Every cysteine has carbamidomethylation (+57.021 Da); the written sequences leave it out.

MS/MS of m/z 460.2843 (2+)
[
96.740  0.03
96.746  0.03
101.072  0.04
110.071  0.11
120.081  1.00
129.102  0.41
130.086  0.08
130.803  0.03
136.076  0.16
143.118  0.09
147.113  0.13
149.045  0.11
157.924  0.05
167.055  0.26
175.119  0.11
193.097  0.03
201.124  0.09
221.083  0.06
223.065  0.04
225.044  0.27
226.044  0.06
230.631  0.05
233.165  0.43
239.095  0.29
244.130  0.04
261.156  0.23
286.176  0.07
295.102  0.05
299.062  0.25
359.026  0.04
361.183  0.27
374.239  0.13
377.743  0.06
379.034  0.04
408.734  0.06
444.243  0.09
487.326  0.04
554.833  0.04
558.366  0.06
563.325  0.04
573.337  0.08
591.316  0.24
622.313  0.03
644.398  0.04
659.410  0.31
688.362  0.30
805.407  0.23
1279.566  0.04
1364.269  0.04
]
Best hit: FLTAILNK
Confidence in the match: 99%
Modified residues: none
Elemental formula: C44H74N10O11
Precursor mass error: +0.2 ppm
Protein's organism: Flavobacterium johnsoniae
Precursor neutral mass: 918.554 Da
Stretches of unproven order: F1-L2
Assigned peaks:
- y1, 147.113
- y3, 374.239
- y4, 487.326
- y5, 558.366
- b2, 261.156
- b6, 659.410
- y1-18, 129.102
- y1-17, 130.086
- y2-17, 244.130
- y7-18(2+), 377.743
- a2, 233.165
- int. LTA, 286.176
- immonium F, 120.081

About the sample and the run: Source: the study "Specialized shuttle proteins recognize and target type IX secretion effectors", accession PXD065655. The analysed material came from Flavobacterium johnsoniae. Sample conditions: strain: CJ1827 (streptomycin-resistant derivative of ATCC 17061); material: cell lysate; medium: Casitone Yeast Extract (CYE); extract: anti-GFP co-immunoprecipitation after DSSO cross-linking. Protease: trypsin. Instrument | Q Exactive Plus. The software merged each recognised isotope cluster into one peak at charge 1.